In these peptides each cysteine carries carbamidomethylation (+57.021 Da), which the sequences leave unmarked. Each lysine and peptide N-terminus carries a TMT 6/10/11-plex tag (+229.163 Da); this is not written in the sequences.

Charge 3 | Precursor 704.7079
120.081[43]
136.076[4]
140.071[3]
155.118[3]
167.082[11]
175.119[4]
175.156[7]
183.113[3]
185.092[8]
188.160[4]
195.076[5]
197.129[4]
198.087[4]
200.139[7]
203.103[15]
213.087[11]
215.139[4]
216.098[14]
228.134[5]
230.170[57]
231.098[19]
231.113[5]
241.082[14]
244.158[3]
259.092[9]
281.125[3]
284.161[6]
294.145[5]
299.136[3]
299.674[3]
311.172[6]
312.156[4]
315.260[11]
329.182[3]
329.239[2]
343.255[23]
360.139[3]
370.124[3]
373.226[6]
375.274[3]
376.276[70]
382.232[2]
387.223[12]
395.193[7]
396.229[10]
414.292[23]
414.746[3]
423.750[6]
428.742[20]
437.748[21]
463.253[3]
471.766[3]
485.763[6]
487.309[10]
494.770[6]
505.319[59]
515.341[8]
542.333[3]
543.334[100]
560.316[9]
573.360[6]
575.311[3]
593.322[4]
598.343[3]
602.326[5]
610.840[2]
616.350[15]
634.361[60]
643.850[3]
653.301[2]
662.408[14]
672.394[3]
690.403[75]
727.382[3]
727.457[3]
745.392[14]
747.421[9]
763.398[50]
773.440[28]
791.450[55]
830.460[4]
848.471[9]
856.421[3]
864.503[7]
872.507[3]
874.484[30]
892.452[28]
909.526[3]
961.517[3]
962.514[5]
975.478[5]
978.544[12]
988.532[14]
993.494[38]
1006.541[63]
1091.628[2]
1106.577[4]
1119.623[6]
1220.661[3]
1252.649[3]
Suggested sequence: IAEFTTNLTEEEEK
Certainty: 99%
PTMs: only the fixed ones; Molecular formula: C87[13C]8H152N18[15N]2O33; Calculated mass: 2111.1040 Da; Precursor error: -1.0 ppm; Protein match: Myosin-9 (MYH9, P35579); Location: 1001-1014; Precursor neutral mass: 2111.102 Da; Order not shown by the fragments: T6-N7
Peaks accounted for:
120.081,immonium F
185.092,internal TT-H2O
197.129,internal LT-H2O
198.087,internal TN-H2O
200.139,internal NL-CO
203.103,internal TT
213.087,internal TE-H2O
215.139,internal LT
216.098,internal TN
228.134,internal NL
230.170,tag ion
231.098,internal TE
241.082,internal EE-H2O
244.158,y2-H2O^2
259.092,internal EE
311.172,internal TNL-H2O
315.260,a1
329.182,internal TNL
343.255,b1
360.139,internal TEE
376.276,y1
414.292,b2
487.309,y2-H2O
505.319,y2
515.341,a3
543.334,b3
616.350,y3-H2O
634.361,y3
662.408,a4
672.394,b4-H2O
690.403,b4
745.392,y4-H2O
763.398,y4
773.440,b5-H2O
791.450,b5
874.484,b6-H2O
892.452,y5
975.478,y6-H2O
978.544,a7
988.532,b7-H2O
993.494,y6
1006.541,b7
1091.628,a8
1106.577,y7
1119.623,b8

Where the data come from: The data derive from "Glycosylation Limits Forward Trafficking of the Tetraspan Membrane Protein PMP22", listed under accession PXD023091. This sample is of Homo sapiens origin. Sample details: strain: HEK293; material: cell lysate; treatment: anti-myc co-immunoprecipitation (PMP22 bait); extract: anti-myc immunoprecipitate; method: TMT 6-plex, MudPIT LC-MS/MS. Digestion was done with trypsin. Fragmentation type: HCD.